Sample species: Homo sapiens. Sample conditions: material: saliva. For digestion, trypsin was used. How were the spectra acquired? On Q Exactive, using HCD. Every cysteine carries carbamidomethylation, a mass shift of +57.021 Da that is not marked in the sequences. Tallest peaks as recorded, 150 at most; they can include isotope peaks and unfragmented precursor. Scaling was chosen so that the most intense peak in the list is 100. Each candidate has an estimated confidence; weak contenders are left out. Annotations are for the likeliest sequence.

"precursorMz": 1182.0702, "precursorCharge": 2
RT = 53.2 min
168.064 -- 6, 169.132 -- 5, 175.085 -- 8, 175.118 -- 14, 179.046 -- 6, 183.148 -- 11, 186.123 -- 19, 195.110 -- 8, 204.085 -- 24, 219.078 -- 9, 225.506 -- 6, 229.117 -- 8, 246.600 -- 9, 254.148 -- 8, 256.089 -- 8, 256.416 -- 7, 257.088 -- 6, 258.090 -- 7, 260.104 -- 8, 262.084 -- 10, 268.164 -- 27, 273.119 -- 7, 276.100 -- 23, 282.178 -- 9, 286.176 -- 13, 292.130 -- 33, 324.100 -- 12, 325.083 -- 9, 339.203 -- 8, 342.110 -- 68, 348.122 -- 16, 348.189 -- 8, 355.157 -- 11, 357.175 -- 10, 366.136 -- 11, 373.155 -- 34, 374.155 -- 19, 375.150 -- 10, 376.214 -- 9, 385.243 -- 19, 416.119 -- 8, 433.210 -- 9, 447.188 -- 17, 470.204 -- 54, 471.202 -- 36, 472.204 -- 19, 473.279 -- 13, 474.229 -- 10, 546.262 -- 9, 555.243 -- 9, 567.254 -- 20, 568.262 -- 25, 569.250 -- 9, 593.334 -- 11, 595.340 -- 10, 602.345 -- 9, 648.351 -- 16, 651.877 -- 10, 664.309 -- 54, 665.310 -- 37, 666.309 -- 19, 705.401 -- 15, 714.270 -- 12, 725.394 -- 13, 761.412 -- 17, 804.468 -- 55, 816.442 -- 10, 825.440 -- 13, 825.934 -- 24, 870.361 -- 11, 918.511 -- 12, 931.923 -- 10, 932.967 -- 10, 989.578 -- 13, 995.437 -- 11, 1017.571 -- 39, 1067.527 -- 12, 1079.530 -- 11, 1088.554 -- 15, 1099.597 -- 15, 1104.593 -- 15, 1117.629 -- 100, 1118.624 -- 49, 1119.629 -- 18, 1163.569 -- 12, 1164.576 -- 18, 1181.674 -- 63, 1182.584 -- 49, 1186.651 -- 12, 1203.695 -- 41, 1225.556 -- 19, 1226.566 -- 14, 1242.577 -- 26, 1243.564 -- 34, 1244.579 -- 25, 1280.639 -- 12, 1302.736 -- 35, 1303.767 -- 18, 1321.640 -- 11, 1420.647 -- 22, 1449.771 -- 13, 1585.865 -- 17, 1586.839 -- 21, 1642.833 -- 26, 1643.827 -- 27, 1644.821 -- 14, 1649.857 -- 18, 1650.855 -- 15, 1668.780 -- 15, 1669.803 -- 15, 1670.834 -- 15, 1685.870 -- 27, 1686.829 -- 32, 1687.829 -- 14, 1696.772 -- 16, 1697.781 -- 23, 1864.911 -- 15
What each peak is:
mz,ion
342.110,y2 +CY
714.270,y6
705.401,b7
804.468,b8 +V
918.511,b9 +N
1017.571,b10 +V
602.345,b12^2+ +SV
1302.736,b13 +V
651.877,b13^2+
1449.771,b14 +M[Oxidation]
725.394,b14^2+
1649.857,b16 +AE
825.440,b16^2+
324.100,y2-18
1186.651,b12-17
593.334,b12-18^2+
1585.865,b16-64
989.578,a10
268.164,VSV-18 internal
286.176,VSV internal
348.122,M[Oxidation]AE internal
385.243,VSVV internal
433.210,SVVM[Oxidation] internal
447.188,VM[Oxidation]AE internal
825.934,b16^2+ M+1
1650.855,b16 M+1
Ranked matches:
1. LAGKPTHVNVSVVM[Oxidation]AEVDGTCY - fairly high
PTMs: oxidation on M14 | Calculated monoisotopic mass: 2362.1297 Da | Precursor mass error: -1.6 ppm | Taxon: Homo sapiens | Neutral mass: 2362.126 Da | Stretches of unproven order: L1-H7, S11-V12, A15-E16, V17-T20, C21-Y22